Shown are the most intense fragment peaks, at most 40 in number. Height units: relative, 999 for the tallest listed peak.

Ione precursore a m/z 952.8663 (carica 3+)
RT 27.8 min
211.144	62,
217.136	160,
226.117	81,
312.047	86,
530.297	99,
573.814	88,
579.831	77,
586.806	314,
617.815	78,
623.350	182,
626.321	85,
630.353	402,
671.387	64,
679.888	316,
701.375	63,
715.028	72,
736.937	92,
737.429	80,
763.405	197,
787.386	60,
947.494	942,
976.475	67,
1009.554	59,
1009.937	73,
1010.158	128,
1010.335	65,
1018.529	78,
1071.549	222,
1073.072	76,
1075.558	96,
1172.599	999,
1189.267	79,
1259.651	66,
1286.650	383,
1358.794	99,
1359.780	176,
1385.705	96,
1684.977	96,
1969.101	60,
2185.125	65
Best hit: LSPAPRLPELNAVLVNPGAPSPTGAVYR
How sure: high, 90%
Elemental formula: C129H210N36O37; Precursor error: +4.0 ppm; Protein: 4-diphosphocytidyl-2-C-methyl-D-erythritol kinase (ispE, B8H510); Residues: 157-184; Protein's organism: Caulobacter vibrioides; Order not fixed by the main ion series: L1-A12, P20-S21, P22-R28
Peaks accounted for: 211.14 internal LP, 226.12 internal PGA, 586.81 y12++, 630.35 b12++, 671.39 b13-NH3++, 679.89 b13++, 763.41 y7, 947.49 y9, 1018.53 y10, 1075.56 y11, 1172.60 y12, 1286.65 y13, 1358.79 b13, 1385.71 y14, 1684.98 b16

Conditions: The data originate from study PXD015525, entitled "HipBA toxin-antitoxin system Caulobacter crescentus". The sample was taken from Caulobacter vibrioides NA1000. Sample conditions: strain: NA1000; material: cells; genotype: wild type; time: exponential phase; medium: PYE; extract: SCX fraction, IMAC phosphopeptide enrichment. Proteolysis was carried out with trypsin. Peptides were fragmented with HCD and the spectra were recorded on Q Exactive.